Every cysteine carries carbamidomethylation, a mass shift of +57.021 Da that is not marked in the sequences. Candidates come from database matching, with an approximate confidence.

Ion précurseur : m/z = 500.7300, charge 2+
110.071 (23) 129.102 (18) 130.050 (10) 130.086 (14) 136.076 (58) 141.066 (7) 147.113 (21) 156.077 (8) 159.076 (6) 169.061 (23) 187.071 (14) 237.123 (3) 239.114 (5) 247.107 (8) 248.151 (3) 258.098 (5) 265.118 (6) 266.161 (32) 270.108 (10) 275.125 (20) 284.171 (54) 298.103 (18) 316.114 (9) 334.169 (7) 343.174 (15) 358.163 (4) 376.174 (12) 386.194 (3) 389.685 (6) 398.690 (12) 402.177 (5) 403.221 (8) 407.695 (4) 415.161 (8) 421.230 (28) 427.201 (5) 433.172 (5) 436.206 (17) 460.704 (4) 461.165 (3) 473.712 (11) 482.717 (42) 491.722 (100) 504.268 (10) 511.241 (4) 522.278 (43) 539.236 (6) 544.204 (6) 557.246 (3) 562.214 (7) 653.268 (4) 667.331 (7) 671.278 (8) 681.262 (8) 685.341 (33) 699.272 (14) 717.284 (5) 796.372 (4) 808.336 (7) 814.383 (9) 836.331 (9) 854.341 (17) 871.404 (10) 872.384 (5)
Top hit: EGEYTHHK
P(correct): 99%
Mods: none
Calculated mass: 999.4410 Da
Backbone bonds with an ion: 7 of 7
Protein: Methionine-R-sulfoxide reductase B3 (MSRB3, Q8IXL7)
Protein positions: 72-79
Organism: Homo sapiens
Annotation:
  147.113 y1+
  284.171 y2+
  421.230 y3+
  522.278 y4+
  685.341 y5+
  343.174 y5++
  814.383 y6+
  407.695 y6++
  871.404 y7+
  436.206 y7++
  187.071 b2+
  316.114 b3+
  717.284 b6+
  854.341 b7+
  129.102 y1-H2O+
  130.086 y1-NH3+
  266.161 y2-H2O+
  403.221 y3-H2O+
  504.268 y4-H2O+
  667.331 y5-H2O+
  334.169 y5-H2O++
  796.372 y6-H2O+
  398.690 y6-H2O++
  427.201 y7-H2O++
  169.061 b2-H2O+
  298.103 b3-H2O+
  461.165 b4-H2O+
  562.214 b5-H2O+
  699.272 b6-H2O+
  836.331 b7-H2O+
  159.076 a2+
  491.722 parent-H2O++
  237.123 internal YT-CO
  239.114 internal TH
  247.107 internal YT-H2O
  265.118 internal YT
  275.125 internal HH
  358.163 internal THH-H2O
  376.174 internal THH
  402.177 internal YTH
  539.236 internal YTHH
  110.071 immonium H
  136.076 immonium Y

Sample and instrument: Sample organism: Homo sapiens. Ion dissociation was performed by HCD.